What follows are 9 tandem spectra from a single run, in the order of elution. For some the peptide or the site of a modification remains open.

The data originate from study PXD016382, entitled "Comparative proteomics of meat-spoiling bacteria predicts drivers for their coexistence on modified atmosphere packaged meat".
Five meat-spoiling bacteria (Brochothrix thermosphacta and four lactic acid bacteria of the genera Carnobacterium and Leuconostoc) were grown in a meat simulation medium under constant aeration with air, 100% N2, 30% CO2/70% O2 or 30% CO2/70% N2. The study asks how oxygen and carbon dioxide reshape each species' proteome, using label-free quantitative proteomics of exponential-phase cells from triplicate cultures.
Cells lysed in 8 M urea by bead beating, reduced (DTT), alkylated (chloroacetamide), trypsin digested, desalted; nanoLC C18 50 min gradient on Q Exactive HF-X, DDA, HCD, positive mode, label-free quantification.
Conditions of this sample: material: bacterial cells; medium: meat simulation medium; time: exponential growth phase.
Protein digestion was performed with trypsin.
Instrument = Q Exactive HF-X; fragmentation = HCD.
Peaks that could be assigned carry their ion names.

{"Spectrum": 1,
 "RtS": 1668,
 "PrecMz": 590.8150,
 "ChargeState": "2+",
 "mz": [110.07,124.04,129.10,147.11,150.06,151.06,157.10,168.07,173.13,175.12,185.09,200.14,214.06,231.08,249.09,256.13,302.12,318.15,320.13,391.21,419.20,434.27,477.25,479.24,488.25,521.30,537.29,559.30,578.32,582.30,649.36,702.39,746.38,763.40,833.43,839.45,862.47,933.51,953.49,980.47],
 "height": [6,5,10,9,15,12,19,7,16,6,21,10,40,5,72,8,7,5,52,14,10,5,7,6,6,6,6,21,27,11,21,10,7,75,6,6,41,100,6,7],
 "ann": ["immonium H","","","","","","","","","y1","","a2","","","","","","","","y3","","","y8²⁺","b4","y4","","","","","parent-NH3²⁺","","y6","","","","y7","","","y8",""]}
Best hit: NINHITPTDR [90%]; VM[Oxidation]AVNAGSSSLK isolated at M+1 [5%]
Another sequence also explains some of the peaks.
Mods: none
Looks chimeric with: TM[Oxidation]AVNAGSSSLK (2+), giving y1 147.11, b2 249.09, b3 320.13, b4 419.20, y5 521.30, y6 578.32, y7 649.36, y8 763.40, y9 862.47, y10 933.51

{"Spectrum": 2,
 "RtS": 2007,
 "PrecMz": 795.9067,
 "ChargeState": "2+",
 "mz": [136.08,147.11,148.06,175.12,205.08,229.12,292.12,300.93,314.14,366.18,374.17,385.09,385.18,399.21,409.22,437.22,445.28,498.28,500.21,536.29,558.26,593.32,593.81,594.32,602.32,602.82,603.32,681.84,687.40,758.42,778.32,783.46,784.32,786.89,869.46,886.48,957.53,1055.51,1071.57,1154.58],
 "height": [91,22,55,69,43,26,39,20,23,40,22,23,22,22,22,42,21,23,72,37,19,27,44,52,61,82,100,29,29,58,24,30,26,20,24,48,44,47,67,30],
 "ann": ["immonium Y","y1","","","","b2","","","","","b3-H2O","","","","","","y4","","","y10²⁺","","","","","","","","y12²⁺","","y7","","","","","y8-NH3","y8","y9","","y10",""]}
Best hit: IDYQNAQANQANLK [99%]
Mods: none

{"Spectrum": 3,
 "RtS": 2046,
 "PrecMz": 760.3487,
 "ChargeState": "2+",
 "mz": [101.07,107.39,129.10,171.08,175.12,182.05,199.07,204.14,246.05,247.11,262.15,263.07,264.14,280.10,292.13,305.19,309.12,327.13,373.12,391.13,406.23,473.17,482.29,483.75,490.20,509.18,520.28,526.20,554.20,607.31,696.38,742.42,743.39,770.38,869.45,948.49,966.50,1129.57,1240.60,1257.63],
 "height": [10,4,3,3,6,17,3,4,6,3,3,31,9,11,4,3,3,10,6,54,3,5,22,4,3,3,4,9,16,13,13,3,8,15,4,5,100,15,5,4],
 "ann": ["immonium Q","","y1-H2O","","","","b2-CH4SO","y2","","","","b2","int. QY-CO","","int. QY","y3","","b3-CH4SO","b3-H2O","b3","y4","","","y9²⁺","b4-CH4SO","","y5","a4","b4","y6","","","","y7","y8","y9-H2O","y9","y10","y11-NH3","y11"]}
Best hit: DM[Oxidation]QYPVYSNTTGK [99%]
Mods: oxidation on M2
Protein: Malonyl CoA-acyl carrier protein transacylase (C122C_0884, A0A9Q3SWZ6)
Taxon: Leuconostoc gasicomitatum

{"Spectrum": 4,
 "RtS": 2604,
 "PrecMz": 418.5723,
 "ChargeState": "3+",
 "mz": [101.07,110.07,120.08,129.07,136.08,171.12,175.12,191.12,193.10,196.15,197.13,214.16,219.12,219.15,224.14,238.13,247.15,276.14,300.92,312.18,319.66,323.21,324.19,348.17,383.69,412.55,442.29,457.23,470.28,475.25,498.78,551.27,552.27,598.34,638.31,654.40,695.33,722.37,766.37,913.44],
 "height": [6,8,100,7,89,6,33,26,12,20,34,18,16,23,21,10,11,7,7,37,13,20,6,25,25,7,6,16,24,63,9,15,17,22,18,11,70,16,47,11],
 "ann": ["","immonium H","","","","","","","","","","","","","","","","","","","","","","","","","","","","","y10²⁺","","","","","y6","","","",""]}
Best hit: GSLGDAVSHGILK [60%]

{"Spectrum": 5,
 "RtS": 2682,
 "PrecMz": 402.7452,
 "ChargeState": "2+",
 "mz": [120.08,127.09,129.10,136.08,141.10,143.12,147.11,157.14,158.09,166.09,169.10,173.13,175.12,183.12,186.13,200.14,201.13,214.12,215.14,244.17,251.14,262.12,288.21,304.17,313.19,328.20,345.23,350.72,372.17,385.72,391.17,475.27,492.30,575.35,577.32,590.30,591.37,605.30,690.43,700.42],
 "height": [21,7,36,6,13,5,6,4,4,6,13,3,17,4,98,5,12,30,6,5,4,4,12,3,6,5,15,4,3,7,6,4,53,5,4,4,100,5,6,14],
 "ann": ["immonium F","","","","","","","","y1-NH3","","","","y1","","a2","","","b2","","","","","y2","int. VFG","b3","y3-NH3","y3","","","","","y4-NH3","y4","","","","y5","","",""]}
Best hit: NVVFGIR [99%]
Mods: none

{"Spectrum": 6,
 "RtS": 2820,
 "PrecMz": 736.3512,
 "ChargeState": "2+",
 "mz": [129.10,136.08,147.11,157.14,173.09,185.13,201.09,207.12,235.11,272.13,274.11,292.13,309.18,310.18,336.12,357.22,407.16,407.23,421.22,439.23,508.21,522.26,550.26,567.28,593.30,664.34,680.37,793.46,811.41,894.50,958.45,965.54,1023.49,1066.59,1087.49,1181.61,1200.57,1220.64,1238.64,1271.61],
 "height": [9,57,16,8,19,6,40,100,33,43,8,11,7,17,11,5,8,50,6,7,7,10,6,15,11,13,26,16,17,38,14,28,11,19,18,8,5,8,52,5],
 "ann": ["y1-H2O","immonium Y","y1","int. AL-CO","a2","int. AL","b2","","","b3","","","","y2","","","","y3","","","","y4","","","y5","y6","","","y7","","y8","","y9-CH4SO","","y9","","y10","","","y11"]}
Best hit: AEALEM[Oxidation]FAADPYK [99%]
Mods: oxidation on M6
Protein: Threonine--tRNA ligase (thrS, A0A9Q3T008)
Taxon: Leuconostoc gasicomitatum

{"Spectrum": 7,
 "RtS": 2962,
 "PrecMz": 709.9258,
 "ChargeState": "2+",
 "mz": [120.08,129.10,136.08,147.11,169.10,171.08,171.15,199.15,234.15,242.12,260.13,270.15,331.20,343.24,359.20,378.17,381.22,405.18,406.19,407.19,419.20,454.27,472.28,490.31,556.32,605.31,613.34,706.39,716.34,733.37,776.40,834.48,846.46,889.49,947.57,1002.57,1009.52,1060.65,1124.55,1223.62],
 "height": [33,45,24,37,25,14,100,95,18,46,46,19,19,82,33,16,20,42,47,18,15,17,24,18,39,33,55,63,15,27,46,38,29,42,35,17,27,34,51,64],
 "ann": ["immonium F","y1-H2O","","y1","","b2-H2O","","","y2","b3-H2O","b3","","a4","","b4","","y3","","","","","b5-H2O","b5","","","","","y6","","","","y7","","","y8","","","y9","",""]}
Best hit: TSAVLLKPIDFSK [99%]
Mods: none
Protein: Rhodanese-like domain protein (C122C_2004, A0A9Q3SXN2)
Taxon: Leuconostoc gasicomitatum
Looks chimeric with: LSSMILYGPPGTGK (2+), giving b4 419.20, y6 556.32, y7 613.34, y8 776.40, y9 889.49, y10 1002.57

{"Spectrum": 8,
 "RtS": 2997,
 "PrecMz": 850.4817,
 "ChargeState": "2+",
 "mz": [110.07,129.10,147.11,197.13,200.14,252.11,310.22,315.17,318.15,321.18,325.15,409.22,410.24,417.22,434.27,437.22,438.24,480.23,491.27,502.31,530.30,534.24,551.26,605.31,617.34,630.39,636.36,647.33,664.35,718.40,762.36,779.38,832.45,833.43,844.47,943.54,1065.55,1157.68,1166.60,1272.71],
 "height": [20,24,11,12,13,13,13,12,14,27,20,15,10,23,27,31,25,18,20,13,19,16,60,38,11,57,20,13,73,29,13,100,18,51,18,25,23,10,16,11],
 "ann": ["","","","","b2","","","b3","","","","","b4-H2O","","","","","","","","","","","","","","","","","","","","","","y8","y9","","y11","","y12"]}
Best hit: AKDIDTIVTGNILGNR [90%]
Mods: none

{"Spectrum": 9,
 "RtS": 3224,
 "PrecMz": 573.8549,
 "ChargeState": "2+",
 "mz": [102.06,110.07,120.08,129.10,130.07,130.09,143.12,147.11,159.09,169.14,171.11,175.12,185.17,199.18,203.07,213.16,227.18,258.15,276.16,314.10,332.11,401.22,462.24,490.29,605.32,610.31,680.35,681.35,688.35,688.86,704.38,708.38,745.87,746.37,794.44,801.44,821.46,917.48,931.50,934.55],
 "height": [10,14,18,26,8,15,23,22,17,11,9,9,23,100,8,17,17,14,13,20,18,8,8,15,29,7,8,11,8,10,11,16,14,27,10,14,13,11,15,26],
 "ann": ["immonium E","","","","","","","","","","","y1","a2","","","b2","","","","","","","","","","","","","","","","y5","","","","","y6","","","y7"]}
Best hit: LVLIEQIYR [99%]
Mods: none